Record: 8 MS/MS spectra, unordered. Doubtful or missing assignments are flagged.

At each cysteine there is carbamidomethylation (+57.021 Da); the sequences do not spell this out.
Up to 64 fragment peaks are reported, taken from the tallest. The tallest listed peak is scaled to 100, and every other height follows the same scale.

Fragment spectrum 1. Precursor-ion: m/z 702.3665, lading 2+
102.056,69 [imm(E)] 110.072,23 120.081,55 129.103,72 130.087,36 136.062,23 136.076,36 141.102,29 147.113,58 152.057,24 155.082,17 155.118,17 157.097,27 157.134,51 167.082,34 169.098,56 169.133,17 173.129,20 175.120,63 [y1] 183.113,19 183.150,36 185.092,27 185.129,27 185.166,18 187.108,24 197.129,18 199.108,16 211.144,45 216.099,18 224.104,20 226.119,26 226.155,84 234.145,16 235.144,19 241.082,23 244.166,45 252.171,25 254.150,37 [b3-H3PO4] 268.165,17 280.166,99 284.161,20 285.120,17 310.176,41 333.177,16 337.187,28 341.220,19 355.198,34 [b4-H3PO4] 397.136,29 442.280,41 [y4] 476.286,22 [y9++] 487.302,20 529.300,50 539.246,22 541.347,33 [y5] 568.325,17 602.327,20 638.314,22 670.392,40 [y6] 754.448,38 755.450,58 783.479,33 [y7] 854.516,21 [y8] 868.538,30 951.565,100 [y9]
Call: AS[Phospho]ITPAIEVPAVR
Posterior probability: 0.55
Alternatives: ASIT[Phospho]PAIEVPAVR 0.45
The peaks do not settle the modification site.

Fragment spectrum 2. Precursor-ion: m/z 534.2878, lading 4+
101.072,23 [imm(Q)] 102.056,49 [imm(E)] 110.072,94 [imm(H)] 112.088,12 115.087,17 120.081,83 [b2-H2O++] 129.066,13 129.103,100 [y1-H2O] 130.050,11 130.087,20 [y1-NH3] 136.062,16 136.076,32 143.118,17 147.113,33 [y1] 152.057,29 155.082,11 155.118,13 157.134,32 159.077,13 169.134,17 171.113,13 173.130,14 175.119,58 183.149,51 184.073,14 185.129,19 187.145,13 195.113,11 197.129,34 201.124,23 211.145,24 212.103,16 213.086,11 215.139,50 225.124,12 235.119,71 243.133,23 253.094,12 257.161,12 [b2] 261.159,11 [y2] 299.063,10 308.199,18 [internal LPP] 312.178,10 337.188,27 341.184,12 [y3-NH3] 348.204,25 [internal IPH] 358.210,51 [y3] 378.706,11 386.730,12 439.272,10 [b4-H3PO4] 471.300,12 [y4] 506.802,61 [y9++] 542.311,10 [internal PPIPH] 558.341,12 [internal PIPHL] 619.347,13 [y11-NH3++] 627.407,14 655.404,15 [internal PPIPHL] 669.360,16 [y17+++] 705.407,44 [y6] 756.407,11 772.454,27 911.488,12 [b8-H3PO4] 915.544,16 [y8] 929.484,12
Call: KQS[Phospho]ITELELPPIPHLPNK
Posterior probability: 0.60
Alternatives: KQSIT[Phospho]ELELPPIPHLPNK 0.35
The peaks do not settle the modification site.

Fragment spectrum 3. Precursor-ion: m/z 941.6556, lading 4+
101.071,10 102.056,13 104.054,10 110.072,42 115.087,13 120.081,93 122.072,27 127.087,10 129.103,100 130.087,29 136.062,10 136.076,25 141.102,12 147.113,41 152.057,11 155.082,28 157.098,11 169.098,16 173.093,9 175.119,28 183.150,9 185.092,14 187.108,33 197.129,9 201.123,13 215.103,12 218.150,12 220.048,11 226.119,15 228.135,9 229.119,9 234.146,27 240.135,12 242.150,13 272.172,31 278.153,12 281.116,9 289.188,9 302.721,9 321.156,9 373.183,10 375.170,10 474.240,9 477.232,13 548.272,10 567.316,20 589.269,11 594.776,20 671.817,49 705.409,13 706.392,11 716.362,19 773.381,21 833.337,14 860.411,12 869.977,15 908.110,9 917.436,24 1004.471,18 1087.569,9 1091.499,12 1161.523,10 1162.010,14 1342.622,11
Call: no confident match

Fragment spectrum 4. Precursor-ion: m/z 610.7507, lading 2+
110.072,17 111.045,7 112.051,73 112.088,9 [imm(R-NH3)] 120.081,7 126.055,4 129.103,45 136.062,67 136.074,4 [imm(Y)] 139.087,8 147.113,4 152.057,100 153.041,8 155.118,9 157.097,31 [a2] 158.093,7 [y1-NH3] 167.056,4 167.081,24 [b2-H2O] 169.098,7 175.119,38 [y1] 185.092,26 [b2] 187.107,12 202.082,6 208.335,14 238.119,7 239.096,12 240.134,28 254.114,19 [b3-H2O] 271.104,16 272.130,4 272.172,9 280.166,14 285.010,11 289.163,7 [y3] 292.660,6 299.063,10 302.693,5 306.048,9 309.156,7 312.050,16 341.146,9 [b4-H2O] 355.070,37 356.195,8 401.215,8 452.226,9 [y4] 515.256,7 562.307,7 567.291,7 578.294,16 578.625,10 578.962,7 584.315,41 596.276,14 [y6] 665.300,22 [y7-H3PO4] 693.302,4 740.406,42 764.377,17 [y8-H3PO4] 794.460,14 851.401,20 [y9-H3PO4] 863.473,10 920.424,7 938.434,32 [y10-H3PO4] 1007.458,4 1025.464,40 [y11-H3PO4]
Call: PSSSVS[Phospho]GSYGGR
Posterior probability: 0.95
Monoisotopic mass: 1219.4870 Da
Stretches of unproven order: P1-S2, S3-S6, G7-S8

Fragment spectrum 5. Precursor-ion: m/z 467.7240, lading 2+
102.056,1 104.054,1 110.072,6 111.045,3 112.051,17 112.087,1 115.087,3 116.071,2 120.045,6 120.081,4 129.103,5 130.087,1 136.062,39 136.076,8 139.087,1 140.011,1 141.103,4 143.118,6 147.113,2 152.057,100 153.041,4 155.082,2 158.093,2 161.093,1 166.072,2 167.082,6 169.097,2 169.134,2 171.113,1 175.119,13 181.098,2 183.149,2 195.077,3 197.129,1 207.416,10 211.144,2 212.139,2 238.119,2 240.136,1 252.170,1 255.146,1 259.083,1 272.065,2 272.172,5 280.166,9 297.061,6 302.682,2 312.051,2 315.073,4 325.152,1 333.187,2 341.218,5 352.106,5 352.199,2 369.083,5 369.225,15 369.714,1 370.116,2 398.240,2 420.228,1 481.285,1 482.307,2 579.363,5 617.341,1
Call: no reliable match

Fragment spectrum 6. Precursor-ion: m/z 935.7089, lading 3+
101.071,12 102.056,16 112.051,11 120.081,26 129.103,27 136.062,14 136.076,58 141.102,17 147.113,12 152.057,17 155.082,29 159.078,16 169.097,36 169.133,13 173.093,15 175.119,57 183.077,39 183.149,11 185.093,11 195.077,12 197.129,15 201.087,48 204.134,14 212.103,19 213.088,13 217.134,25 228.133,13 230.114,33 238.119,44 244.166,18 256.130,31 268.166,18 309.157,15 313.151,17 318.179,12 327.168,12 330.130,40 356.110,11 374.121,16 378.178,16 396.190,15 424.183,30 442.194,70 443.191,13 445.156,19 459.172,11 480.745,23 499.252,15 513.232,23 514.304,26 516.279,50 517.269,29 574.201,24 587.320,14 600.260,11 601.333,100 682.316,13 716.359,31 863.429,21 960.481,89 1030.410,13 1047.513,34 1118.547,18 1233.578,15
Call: none found

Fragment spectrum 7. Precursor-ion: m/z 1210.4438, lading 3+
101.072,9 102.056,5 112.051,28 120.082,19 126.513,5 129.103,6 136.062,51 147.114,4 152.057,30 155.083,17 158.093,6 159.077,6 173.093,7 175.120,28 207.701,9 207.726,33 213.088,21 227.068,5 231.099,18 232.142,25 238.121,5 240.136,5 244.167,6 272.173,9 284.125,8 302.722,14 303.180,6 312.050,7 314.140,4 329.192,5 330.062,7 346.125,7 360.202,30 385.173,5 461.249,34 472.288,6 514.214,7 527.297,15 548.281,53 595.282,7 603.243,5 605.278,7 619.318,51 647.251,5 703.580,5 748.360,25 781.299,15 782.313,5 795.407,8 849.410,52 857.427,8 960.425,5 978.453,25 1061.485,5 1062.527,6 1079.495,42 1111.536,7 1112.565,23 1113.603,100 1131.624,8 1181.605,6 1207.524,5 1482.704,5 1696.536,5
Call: unassigned

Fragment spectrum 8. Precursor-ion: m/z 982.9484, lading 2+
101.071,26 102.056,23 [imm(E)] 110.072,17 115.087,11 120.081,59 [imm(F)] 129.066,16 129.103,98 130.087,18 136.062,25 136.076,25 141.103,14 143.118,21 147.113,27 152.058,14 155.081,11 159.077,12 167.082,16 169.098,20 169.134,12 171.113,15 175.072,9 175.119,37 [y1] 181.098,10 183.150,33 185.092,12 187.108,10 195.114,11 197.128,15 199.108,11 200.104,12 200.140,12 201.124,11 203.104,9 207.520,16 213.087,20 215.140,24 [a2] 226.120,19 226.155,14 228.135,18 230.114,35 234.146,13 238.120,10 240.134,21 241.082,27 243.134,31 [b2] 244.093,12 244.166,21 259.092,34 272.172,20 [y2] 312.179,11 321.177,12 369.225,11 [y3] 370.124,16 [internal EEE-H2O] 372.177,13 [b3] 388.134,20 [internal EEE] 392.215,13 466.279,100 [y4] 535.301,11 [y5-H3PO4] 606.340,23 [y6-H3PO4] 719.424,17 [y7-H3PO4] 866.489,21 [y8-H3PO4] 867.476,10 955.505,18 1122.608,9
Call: IEEEEEELFLAS[Phospho]PPPR
Posterior probability: 0.99
Monoisotopic mass: 1963.8816 Da
Stretches of unproven order: I1-E2, E4-S12

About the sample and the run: Source species: Neurospora crassa. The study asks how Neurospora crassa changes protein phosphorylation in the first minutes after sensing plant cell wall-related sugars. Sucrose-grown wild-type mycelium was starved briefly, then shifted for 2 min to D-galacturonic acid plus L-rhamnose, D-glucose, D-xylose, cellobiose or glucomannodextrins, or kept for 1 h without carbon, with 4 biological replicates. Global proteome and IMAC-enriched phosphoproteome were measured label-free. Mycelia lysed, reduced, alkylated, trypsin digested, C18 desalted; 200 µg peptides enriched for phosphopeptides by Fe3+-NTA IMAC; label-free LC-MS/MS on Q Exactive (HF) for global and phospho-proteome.